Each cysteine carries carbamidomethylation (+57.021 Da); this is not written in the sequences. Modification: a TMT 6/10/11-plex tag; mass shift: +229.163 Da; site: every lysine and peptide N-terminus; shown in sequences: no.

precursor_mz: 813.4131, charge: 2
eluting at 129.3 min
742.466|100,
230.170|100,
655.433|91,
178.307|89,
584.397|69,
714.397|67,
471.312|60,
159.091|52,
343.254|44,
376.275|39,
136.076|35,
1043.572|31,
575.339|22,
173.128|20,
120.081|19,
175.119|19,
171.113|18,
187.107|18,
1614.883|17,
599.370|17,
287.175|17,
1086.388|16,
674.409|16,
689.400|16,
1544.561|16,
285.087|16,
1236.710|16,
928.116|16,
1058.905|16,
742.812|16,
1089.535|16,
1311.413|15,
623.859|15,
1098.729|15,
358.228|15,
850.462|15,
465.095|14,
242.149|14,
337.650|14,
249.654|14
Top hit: LQLASWDGCSLF (0.99)
Formula: C71[13C]4H113N16[15N]O21S | Theoretical neutral mass: 1624.8122 Da | Precursor error: -0.4 ppm | Matched intensity: 46% | Organism: Mus musculus | Precursor neutral mass: 1624.812 Da | Cleavage: one end was not made by the enzyme | Order not shown by the fragments: W6-D7, G8-F12
Annotation: 120.081 imm F | 159.091 imm W | 230.170 intact tag | 343.254 b1 | 471.312 b2 | 584.397 b3 | 655.433 b4 | 742.466 b5 | 1043.572 b7

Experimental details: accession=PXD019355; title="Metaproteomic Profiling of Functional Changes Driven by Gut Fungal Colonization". The biological material was derived from Mus musculus. Enzyme used for proteolysis: trypsin. Run on Orbitrap Fusion Lumos, fragmented with HCD.